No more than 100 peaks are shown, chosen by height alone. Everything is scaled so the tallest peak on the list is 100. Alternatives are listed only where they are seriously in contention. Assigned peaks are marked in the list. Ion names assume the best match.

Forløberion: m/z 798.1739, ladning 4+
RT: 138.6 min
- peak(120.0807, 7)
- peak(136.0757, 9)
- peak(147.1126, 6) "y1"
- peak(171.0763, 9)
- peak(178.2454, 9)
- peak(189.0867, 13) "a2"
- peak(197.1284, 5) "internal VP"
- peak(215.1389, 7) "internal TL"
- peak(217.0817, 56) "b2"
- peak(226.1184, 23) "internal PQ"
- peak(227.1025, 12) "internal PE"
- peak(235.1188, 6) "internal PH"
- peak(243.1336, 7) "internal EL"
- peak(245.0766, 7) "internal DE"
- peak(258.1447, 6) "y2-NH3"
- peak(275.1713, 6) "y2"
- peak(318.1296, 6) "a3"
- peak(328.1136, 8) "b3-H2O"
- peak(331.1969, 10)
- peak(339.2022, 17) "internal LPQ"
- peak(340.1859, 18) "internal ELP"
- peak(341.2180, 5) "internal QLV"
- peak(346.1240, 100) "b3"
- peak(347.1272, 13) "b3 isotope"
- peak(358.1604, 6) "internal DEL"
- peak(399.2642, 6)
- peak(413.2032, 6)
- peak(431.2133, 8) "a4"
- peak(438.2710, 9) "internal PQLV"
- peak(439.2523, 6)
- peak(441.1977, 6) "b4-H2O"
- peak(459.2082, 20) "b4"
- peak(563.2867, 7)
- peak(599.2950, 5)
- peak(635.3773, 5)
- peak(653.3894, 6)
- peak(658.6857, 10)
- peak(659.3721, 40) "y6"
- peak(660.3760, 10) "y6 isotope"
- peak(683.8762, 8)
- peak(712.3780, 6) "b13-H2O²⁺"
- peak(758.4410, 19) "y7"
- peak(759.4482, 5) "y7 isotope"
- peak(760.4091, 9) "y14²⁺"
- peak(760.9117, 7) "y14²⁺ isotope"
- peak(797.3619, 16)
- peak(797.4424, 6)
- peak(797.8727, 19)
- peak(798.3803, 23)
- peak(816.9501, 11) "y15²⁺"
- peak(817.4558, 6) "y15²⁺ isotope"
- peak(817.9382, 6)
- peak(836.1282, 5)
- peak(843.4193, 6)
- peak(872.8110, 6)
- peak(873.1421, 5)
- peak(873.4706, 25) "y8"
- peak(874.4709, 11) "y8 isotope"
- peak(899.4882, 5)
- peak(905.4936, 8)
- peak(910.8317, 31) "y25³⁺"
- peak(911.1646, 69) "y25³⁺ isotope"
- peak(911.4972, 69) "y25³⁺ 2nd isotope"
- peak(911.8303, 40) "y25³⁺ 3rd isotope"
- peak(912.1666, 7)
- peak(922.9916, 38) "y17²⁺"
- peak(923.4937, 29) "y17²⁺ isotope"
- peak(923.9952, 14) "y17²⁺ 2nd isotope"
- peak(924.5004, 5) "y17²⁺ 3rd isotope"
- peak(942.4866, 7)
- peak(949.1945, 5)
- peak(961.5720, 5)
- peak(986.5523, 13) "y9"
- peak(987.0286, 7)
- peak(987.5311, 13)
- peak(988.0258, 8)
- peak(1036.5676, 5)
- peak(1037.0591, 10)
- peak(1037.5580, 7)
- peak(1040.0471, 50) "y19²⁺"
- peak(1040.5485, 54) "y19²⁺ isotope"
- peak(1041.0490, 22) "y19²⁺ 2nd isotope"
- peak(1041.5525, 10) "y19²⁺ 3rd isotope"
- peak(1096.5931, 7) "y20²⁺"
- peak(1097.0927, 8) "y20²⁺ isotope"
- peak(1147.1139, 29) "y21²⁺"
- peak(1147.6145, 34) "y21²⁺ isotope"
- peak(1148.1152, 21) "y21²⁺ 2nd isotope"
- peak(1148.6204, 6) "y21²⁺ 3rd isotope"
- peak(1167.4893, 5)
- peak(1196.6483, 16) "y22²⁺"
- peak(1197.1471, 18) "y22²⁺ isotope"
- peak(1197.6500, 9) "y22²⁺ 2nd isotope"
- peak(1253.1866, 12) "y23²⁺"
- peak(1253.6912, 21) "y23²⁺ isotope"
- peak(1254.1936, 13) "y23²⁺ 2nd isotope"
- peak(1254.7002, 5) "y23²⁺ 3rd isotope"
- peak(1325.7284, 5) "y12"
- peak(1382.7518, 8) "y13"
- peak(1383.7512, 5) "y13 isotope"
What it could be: {"TDELPQLVTLPHPN(deam)LHGPEILDVPSTVQK via the M+1 peak": "fairly high"}
Theoretical neutral mass: 3187.6765 Da
Explained intensity: 80%
Cleavages seen: 19 of 28
Organism: Homo sapiens
Order not fixed by the main ion series: T1-D2, P5-Q6, P11-H12, P13-N14, P18-I20, P24-V27

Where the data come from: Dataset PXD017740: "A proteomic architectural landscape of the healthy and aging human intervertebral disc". Taxon: Homo sapiens. Spatial proteomics of human lumbar intervertebral discs from a young and an aged cadaver, sampling 11 locations (outer and inner annulus fibrosus, nucleus pulposus and transition zone) across three disc levels to build a reference proteome and describe age-related changes. Experimental condition: material: intervertebral disc; extract: 4M guanidine hydrochloride extract, tryptic peptides; fraction: high pH reversed-phase fraction 2. Enzyme used for proteolysis: trypsin. Setup: Orbitrap Fusion Lumos, HCD.